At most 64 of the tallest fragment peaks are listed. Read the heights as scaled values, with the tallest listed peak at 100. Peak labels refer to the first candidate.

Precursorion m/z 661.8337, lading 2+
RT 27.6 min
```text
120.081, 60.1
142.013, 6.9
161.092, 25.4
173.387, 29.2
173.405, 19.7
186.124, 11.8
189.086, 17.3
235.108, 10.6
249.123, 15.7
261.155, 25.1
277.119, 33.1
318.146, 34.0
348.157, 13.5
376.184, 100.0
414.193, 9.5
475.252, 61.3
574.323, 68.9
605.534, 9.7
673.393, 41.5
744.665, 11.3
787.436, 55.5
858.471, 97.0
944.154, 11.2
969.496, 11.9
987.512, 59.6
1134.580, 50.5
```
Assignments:
m/z 261.155: y(3) +GGK
m/z 376.184: y(4) +N(deam)
m/z 475.252: y(5) +V
m/z 574.323: y(6) +V
m/z 673.393: y(7) +V
m/z 787.436: y(8) +N
m/z 858.471: y(9) +A
m/z 987.512: y(10) +E
m/z 1134.580: y(11) +F
m/z 189.086: b(2) +TS
m/z 186.124: y(2)-H2O
m/z 969.496: y(10)-H2O
m/z 318.146: b(3)-H2O
m/z 161.092: a(2)
m/z 235.108: SF internal
m/z 249.123: FE-CO internal
m/z 277.119: FE internal
m/z 348.157: FEA internal
m/z 120.081: imm F
ID: TSFEANVVVN(deam)GGK
Confidence: 0.99
PTMs: deamidation on N10 | Molecular formula: C57H91N15O21 | Theoretical neutral mass: 1321.6514 Da | Matched intensity: 89% | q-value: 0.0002 | From protein: Cytochrome c-type biogenesis protein CcmF (ccmF, A0A0D8FSX0) | Taxon: Ferrimicrobium acidiphilum

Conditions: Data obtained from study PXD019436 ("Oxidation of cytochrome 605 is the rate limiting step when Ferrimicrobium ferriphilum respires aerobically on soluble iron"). The sample material stems from Ferrimicrobium acidiphilum DSM 19497. Experimental condition: run type: fraction series; strain: DSM 19497; material: cells; fraction: basic reverse phase fraction 05. Digestion enzyme: trypsin. Note that the data were acquired on Orbitrap Fusion with HCD fragmentation.